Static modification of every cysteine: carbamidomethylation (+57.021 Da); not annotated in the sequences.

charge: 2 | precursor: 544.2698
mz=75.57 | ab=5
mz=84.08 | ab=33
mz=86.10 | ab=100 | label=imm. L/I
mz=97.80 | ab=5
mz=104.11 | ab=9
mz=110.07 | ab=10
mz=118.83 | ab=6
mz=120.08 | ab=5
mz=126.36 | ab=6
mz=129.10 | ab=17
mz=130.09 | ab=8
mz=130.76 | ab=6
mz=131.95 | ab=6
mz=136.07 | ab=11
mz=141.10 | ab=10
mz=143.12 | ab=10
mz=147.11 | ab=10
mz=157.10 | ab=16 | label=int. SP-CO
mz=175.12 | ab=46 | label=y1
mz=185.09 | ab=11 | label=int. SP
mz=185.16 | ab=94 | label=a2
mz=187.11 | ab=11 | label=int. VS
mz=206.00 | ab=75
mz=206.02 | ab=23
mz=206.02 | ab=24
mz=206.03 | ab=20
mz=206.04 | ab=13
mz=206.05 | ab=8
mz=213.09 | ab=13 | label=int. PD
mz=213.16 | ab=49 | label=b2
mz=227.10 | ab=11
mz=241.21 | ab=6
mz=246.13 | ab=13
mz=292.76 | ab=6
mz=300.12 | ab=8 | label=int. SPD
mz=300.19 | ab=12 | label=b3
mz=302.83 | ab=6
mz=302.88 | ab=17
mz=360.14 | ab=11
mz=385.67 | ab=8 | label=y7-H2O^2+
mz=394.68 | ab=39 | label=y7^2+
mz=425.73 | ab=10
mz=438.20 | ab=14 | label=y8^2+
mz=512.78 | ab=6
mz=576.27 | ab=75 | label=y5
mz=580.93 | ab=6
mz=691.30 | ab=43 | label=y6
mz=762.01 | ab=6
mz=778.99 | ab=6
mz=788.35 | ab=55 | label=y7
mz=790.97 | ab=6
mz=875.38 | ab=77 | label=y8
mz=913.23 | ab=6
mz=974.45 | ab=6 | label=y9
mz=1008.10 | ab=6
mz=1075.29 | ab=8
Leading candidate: LVSPDGTQDR, probability 0.99
Modifications: none
Elemental formula: C44H74N14O18
Precursor mass error: -5.1 ppm
Share of listed intensity explained: 60%
Bonds covered: 6 of 9
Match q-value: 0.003

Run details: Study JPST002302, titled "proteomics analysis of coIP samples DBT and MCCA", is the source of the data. Derived from Mus musculus. Conditions of this sample: genotype: wild type; treatment: anti-DBT antibody pull-down. Protein cleavage by trypsin. Mass spectrometer Q Exactive, fragmentation HCD.